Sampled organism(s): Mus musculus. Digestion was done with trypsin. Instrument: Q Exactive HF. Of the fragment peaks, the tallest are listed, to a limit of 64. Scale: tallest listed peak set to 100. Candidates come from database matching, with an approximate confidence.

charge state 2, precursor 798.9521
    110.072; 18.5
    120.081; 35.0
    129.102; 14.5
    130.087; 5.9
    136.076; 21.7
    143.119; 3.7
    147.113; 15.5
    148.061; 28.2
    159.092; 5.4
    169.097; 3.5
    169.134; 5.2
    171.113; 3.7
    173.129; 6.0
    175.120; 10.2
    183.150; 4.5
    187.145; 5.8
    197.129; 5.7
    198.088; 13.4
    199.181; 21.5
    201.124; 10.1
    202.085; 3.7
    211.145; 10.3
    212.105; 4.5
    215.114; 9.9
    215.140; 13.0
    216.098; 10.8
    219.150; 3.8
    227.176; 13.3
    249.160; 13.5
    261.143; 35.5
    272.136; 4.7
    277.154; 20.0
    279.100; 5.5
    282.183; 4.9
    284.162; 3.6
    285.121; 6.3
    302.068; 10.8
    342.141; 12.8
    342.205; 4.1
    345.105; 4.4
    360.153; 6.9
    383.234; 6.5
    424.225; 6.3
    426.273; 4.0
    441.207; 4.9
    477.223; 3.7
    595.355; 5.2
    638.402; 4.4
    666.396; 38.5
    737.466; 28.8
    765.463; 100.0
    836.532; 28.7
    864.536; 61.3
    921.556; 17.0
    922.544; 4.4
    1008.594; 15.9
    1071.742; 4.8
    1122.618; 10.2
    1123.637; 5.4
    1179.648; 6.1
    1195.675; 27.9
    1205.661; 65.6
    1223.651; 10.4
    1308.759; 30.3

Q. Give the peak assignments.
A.
y(1) +E	148.061
y(2) +I	261.143
b(2) +DR	272.136
b(5) +LPL	595.355
b(6) +A	666.396
b(7) +V	765.463
b(7)^2+	383.234
b(8) +V	864.536
b(9) +G	921.556
b(10) +S	1008.594
b(11) +N	1122.618
b(12) +T	1223.651
y(12)-NH3	1195.675
y(13)-NH3	1308.759
b(12)-H2O	1205.661
a(6)	638.402
a(7)	737.466
a(8)	836.532
internal AV-CO	143.119
internal AV	171.113
internal LP-CO	183.150
internal TI-CO	187.145
internal TI-H2O	197.129
internal NT-H2O	198.088
internal II-CO	199.181
internal LP	211.145
internal TI	215.140
internal NT	216.098
internal II	227.176
internal PLA	282.183
internal GSNT	360.153

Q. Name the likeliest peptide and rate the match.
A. DRLPLAVVGSNTIIE
Conf.: near certain, 99%